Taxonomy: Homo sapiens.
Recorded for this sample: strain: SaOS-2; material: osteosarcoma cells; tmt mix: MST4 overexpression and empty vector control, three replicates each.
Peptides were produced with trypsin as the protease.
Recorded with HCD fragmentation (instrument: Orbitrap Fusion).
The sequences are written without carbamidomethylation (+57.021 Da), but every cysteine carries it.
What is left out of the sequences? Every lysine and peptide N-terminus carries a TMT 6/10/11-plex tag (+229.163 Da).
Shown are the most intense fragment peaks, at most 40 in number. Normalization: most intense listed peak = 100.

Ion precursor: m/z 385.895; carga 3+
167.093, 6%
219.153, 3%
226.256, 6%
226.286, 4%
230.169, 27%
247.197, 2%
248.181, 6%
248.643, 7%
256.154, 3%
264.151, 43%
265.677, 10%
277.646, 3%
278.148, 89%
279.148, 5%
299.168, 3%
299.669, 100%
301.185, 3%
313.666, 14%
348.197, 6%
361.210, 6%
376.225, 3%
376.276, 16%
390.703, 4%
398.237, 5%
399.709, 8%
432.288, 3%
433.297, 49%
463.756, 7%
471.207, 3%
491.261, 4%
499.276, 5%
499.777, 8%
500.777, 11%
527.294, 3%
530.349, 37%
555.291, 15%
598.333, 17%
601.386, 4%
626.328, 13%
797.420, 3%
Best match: DSPPPGK (likely)
Annotation: 230.169 (cleaved tag); 265.677 (y3++); 376.276 (y1); 433.297 (y2); 530.349 (y3); 626.328 (b4)